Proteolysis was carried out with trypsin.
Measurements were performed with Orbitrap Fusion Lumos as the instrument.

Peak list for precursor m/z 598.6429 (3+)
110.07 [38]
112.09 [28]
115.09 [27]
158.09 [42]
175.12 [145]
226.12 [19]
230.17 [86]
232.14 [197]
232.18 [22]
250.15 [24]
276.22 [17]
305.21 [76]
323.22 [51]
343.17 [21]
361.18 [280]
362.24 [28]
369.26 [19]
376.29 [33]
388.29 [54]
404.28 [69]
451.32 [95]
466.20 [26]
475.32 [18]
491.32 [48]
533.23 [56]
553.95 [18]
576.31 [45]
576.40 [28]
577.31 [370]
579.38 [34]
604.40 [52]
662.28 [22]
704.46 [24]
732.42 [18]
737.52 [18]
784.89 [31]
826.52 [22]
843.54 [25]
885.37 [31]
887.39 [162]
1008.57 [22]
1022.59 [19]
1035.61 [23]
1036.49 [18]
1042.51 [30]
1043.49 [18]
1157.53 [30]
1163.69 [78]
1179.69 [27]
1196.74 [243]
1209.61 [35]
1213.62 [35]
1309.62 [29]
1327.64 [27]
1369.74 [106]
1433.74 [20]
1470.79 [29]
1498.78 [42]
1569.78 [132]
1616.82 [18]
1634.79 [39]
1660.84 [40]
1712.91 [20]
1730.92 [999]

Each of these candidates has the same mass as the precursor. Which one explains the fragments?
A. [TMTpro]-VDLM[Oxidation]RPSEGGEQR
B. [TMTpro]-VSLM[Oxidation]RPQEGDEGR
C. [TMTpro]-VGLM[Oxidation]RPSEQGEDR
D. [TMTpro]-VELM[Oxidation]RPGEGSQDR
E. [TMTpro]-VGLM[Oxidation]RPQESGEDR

The answer is [TMTpro]-VSLM[Oxidation]RPQEGDEGR, option B. b and y ions matched in the spectrum: 2 for A, 11 for B, 2 for C, 2 for D and 2 for E.

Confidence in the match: 0.99
Fragment assignments: p-64^3 577.31, y3 361.18, y2 232.14, y8 887.39, y1 175.12, b10-64 1369.74, whole tag 305.21, b1 404.28, y5 533.23, b3 604.40, b2 491.32, y1-17 158.09, b11-64 1498.78, a1 376.29, R-17 immonium 112.09, a3 576.40, b5-64 843.54, y6 662.28, y3-18 343.17, b10 1433.74, y9 1043.49